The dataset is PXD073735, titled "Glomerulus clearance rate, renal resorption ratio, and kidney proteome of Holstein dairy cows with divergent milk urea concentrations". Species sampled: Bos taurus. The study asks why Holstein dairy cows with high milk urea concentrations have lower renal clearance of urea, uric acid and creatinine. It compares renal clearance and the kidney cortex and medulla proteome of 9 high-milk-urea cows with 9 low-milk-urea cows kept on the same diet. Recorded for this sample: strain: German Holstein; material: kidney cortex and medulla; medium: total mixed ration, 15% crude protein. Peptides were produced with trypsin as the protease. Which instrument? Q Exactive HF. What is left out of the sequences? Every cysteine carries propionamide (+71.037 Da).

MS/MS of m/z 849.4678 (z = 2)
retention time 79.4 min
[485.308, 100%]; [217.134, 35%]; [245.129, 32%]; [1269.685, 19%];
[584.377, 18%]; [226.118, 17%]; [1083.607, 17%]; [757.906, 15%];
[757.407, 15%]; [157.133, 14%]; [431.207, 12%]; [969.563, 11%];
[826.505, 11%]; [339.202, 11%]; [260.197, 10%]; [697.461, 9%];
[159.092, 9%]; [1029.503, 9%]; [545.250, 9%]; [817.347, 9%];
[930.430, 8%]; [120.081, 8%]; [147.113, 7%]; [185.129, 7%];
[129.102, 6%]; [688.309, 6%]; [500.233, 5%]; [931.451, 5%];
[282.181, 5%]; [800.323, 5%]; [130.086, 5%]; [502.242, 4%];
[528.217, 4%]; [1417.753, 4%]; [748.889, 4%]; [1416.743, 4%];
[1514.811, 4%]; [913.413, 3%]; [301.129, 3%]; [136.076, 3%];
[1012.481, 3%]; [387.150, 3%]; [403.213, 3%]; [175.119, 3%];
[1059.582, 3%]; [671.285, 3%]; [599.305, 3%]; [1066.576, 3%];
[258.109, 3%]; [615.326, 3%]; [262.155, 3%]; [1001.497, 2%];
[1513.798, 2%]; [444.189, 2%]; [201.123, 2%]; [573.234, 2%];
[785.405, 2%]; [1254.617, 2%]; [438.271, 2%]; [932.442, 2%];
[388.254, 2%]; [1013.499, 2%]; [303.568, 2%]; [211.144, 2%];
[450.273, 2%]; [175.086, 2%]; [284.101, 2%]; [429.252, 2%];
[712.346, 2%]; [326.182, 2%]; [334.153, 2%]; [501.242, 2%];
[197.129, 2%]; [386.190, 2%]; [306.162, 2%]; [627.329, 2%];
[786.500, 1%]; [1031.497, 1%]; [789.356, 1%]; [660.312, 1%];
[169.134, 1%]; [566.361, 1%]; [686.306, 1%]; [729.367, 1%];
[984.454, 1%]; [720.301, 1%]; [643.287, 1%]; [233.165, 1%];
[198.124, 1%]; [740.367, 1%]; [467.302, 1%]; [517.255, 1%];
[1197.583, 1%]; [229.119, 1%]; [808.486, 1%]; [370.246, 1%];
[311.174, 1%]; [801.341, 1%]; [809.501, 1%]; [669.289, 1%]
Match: ALPFWNE(me)EIVPQIK (prob. 0.90)
PTMs: methylation on E7
Theoretical neutral mass: 1696.9188 Da
Explained intensity: 81%
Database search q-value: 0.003
Taxon: Bos taurus
Residues whose order the peaks leave open: A1-L2
Peak assignments: 147.113 y1, 260.197 y2, 388.254 y3, 485.308 y4, 584.377 y5, 697.461 y6, 826.505 y7, 969.563 y8, 1083.607 y9, 1269.685 y10, 1416.743 y11, 1513.798 y12, 757.407 y12++, 185.129 b2, 282.181 b3, 429.252 b4, 615.326 b5, 729.367 b6, 129.102 y1-H2O, 130.086 y1-NH3, 370.246 y3-H2O, 808.486 y7-H2O, 1066.576 y9-NH3, 748.889 y12-NH3++, 712.346 b6-NH3, 984.454 b8-NH3, 157.133 a2, 169.134 internal VP-CO, 197.129 internal VP, 198.124 internal PQ-CO, 211.144 internal LP, 217.134 internal PF-CO, 226.118 internal PQ, 245.129 internal PF, 258.109 internal NE(me), 301.129 internal WN, 306.162 internal FW-CO, 334.153 internal FW, 339.202 internal PQI, 386.190 internal E(me)EI, 387.150 internal NE(me)E, 431.207 internal PFW, 438.271 internal IVPQ, 444.189 internal WNE(me), 500.233 internal NE(me)EI, 545.250 internal PFWN, 573.234 internal WNE(me)E, 688.309 internal PFWNE(me), 817.347 internal PFWNE(me)E, 120.081 F immonium, 159.092 W immonium, 757.906 y12++ M+1, 1417.753 y11 M+1, 1514.811 y12 M+1